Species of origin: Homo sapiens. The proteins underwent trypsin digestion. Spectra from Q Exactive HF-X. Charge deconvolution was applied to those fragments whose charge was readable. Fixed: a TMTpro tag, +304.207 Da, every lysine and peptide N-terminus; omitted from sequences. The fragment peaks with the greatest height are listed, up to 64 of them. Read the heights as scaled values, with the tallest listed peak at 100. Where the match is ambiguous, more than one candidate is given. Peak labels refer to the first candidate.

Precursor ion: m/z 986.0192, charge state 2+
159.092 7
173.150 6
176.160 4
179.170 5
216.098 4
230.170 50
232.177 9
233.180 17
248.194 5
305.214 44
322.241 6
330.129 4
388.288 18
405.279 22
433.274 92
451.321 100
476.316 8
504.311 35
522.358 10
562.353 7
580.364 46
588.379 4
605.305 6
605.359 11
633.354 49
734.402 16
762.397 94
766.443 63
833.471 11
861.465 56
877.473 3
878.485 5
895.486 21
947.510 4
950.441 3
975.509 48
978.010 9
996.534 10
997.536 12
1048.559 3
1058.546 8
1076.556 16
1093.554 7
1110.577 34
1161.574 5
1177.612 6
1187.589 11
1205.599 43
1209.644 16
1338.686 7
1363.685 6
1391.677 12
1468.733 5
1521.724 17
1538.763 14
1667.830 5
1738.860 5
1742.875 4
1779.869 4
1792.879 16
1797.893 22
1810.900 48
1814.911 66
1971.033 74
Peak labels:
- y1, 451.321
- y2, 580.364
- y3, 766.443
- y4, 895.486
- y5, 996.534
- y6, 1110.577
- y7, 1209.644
- y8, 1338.686
- y10, 1538.763
- b1, 433.274
- b2, 504.311
- b3, 633.354
- b4, 762.397
- b5, 861.465
- b6, 975.509
- b7, 1076.556
- b8, 1205.599
- b9, 1391.677
- y2-H2O, 562.353
- y4-H2O, 877.473
- y6-NH3, 1093.554
- b7-H2O, 1058.546
- b8-H2O, 1187.589
- a1, 405.279
- a2, 476.316
- a3, 605.359
- a4, 734.402
- a5, 833.471
- a6, 947.510
- a7, 1048.559
- a9, 1363.685
- precursor, 1971.033
- int NT, 216.098
- int AEE, 330.129
- W immonium, 159.092
- whole tag, 305.214
- y5 M+1, 997.536
Top candidate: QAEEVNTEWEK - 0.99
PTMs: only the fixed ones; Precursor mass error: -0.2 ppm; Cleavages seen: 10 of 10; Source protein: Dystrophin (DMD, P11532); Observed mass: 1970.024 Da; Order not shown by the fragments: none